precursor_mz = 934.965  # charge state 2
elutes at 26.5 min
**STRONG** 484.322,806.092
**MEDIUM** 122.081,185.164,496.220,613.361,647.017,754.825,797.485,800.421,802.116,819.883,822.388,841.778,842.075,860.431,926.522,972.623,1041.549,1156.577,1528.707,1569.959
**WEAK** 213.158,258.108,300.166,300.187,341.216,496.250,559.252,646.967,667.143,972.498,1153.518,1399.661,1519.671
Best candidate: LVQEDQDDEALEPVLR (99%)
Modifications: none | Chemical formula: C79H129N21O31 | Calculated mass: 1867.9163 Da | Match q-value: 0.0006 | Order taken from the database: L1-V2, D5-Q6, A10-L11, P13-R16
Peak assignments:
* 484.322 = y4
* 613.361 = y5
* 797.485 = y7
* 1156.577 = y10
* 1528.707 = y13
* 819.883 = y14-H2O 2+
* 926.522 = y8
* 185.164 = a2
* 1041.549 = y9
* 258.108 = int QE
* 1399.661 = y12
* 341.216 = b3
* 213.158 = b2

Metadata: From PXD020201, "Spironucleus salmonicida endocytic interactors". The origin of the sample is Spironucleus salmonicida. Native anti-HA co-immunoprecipitation from wild-type and HA-CHC transgenic S. salmonicida trophozoites without cross-linking; SDS-PAGE, Instant blue staining, in-gel trypsin digestion; label-free LC-MS/MS on Orbitrap Fusion Lumos; Scaffold spectral-count filtering. Conditions of this sample: extract: native anti-HA co-immunoprecipitation eluate. Enzyme used for proteolysis: trypsin. Mass spectrometer used: Orbitrap Fusion Lumos.